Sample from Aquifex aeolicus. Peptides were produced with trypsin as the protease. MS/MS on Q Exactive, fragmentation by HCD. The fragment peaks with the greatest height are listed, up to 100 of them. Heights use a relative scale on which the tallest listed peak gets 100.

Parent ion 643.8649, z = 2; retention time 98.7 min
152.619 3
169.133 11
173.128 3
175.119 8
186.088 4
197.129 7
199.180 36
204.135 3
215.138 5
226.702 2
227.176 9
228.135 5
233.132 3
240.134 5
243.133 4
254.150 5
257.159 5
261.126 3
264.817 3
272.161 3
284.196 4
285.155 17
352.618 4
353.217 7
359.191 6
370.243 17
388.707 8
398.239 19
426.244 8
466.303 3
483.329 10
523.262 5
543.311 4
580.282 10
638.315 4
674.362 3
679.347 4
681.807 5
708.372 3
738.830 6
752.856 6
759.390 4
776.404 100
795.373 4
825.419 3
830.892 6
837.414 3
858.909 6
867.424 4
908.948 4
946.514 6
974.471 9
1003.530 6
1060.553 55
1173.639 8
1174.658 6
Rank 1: ILGGGLPVGAYGGR, 99%
Modifications: none
Elemental formula: C58H95N17O16
Theoretical neutral mass: 1285.7143 Da
Backbone bonds with an ion: 10 of 13
From protein: Glutamate-1-semialdehyde 2,1-aminomutase (hemL, O66998)
Measured neutral mass: 1285.715 Da
Order taken from the database: A10-G13
Ions assigned: {"PV-CO internal": 169.133, "y1": 175.119, "PV internal": 197.129, "a2": 199.180, "b2": 227.176, "LGG internal": 228.135, "PVG internal": 254.150, "b3": 284.196, "LGGG internal": 285.155, "a5": 370.243, "y8^2": 388.707, "b5": 398.239, "y5": 523.262, "y6": 580.282, "y7": 679.347, "y8": 776.404, "y10": 946.514, "y11": 1003.530, "y12": 1060.553, "y13": 1173.639}